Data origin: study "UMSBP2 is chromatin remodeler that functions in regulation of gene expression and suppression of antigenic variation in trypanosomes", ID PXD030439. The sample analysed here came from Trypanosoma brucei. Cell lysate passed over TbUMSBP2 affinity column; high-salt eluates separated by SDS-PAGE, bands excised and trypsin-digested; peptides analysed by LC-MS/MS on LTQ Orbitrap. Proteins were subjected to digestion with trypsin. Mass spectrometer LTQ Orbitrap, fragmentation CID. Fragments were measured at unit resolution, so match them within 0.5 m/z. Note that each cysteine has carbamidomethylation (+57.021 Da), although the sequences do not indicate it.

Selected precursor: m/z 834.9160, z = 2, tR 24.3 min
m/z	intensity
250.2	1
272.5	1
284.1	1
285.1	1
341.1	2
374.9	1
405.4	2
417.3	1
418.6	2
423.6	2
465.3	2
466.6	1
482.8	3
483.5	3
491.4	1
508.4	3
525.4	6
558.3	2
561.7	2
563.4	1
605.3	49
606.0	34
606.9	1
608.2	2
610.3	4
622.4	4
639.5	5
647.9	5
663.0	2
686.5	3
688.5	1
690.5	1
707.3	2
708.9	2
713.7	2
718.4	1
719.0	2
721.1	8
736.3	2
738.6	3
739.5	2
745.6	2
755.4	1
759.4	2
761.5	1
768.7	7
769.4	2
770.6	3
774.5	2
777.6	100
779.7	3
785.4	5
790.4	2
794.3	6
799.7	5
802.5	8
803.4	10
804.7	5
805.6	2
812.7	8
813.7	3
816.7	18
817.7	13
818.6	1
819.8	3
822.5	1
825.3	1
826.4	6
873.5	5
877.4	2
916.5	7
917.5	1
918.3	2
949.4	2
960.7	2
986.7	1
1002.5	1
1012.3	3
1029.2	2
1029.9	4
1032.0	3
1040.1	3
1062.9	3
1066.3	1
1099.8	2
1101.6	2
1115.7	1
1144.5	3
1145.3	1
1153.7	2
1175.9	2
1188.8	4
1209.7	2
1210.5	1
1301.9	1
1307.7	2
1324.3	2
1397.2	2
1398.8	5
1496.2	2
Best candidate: DKTDYIMYNPRPR, firm
Elemental formula: C73H113N21O22S
Calculated mass: 1667.8090 Da
Intensity explained: 41%
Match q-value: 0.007
Protein: ATP-dependent 6-phosphofructokinase (pfk, O15648)
Residues: 54-66
Measured neutral mass: 1667.817 Da
Residues whose order the peaks leave open: K2-T3, D4-I6, P10-R13
Fragment annotation:
y4: 525.4
y5: 639.5
y6: 802.5
y10^2: 663.0
y12^2: 777.6
b6: 736.3
b9: 1144.5
y4-17: 508.4
y5-17: 622.4
y6-17: 785.4
y7-17: 916.5
b5-18 or y9^2: 605.3
y7-17 isotope: 917.5
b9 isotope: 1145.3